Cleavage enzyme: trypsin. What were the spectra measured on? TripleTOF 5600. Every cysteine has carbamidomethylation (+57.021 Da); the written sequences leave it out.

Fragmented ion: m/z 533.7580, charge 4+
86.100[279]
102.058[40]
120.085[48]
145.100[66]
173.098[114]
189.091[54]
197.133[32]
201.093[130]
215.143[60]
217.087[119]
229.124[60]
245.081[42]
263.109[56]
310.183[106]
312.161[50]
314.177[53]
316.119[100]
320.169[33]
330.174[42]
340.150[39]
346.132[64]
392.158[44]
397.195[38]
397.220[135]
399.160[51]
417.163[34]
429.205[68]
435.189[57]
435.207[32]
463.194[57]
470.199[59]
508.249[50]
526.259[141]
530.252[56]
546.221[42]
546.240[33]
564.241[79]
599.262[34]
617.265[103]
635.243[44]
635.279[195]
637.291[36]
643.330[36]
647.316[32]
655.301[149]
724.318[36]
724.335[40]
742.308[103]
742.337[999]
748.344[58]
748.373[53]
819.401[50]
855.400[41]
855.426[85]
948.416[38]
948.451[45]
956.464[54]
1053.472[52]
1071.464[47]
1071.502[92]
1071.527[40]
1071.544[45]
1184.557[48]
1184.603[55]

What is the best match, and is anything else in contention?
{"TAFDEAIAELDTLSEESYK": "secure, 99%"}

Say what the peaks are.
  310.18 y2
  397.22 y3
  526.26 y4
  655.30 y5
  742.34 y6
  855.40 y7
  956.46 y8
  1071.50 y9
  1184.56 y10
  320.17 b3
  435.19 b4
  564.24 b5
  635.28 b6
  748.34 b7
  819.40 b8
  948.42 b9
  508.25 y4-H2O
  637.29 y5-H2O
  724.32 y6-H2O
  1053.47 y9-H2O
  546.22 b5-H2O
  617.27 b6-H2O
  145.10 a2
  215.14 int. TL
  314.18 int. EAI
  316.12 int. DEA
  429.21 int. DEAI

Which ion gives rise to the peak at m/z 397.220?
Identity of m/z 397.220: y3 - the last 3 residues (SYK), charge 1+.